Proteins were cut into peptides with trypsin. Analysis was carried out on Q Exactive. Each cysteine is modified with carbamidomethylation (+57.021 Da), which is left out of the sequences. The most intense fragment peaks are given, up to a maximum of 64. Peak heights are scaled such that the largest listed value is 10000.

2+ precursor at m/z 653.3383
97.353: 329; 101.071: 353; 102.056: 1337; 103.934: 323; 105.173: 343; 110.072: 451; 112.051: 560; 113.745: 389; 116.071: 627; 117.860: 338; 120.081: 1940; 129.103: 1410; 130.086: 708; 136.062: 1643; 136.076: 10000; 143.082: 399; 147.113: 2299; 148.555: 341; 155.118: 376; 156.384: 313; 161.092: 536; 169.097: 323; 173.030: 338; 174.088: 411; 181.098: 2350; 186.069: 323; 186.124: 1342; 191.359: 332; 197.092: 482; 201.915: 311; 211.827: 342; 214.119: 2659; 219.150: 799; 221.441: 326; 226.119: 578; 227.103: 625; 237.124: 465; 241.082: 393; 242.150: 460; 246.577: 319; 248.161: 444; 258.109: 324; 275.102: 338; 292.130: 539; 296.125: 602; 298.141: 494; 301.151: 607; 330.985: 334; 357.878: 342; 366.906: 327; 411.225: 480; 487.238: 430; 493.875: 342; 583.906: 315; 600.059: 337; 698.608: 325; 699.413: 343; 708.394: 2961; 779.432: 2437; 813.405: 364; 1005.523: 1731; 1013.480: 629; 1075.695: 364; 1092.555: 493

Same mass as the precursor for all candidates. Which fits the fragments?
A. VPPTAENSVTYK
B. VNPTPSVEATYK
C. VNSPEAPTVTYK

VNSPEAPTVTYK, choice C. Count of matched b and y ions: 2 for A, 4 for B and 8 for C.

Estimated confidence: secure
Assignments: {"imm. E": 102.056, "y1-18": 129.103, "y1-17": 130.086, "imm. Y": 136.076, "y1": 147.113, "internal-AP": 169.097, "a2": 186.124, "b2-17": 197.092, "b2": 214.119, "internal-PE": 227.103, "internal-PEA": 298.141, "b3": 301.151, "y3": 411.225, "y6": 708.394, "y7": 779.432, "y9": 1005.523, "y10": 1092.555}